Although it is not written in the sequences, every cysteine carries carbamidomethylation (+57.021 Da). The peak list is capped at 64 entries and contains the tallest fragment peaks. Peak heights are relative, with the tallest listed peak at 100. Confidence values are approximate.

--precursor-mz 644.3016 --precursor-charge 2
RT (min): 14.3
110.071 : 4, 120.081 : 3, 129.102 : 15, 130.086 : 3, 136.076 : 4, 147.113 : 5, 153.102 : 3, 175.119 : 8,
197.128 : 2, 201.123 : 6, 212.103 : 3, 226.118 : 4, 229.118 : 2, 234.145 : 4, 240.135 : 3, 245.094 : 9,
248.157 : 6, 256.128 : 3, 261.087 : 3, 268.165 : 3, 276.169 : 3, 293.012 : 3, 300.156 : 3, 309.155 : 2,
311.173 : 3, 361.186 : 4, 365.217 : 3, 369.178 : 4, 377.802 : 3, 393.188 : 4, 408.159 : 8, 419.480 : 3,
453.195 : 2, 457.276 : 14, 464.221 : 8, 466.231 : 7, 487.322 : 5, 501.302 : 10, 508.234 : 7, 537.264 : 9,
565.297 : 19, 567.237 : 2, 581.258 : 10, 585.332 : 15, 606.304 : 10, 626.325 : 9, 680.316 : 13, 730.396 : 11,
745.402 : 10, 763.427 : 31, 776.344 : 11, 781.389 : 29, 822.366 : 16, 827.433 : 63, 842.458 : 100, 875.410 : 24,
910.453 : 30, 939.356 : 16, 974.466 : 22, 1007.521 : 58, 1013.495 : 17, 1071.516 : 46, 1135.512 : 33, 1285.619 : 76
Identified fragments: y7 827.433 | y9-CH4SO 1007.521 | y9 1071.516 | y7-CH4SO 763.427 | y8 974.466 | y5 565.297 | b7 822.366 | y1-H2O 129.102 | y5-CH4SO 501.302 | internal PM(ox)Y 408.159 | y4 466.231 | y2 248.157 | y1 147.113 | imm. Y 136.076 | y1-NH3 130.086
Ranking: {"TDPM(ox)YVVM(ox)ATK": "very high, 99%"}
Modifications: oxidation on M4 and oxidation on M8
Formula: C55H90N12O19S2
Theoretical neutral mass: 1286.5887 Da
Backbone bonds with an ion: 7 of 10
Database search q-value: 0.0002
Protein match: Methyltransferase type 11 domain-containing protein (CHLRE_06g278236v5, A0A2K3DPB0)
Location: 254-264

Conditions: The material is from Chlamydomonas reinhardtii. Proteins were digested with trypsin. The experiment used Q Exactive HF as its mass spectrometer.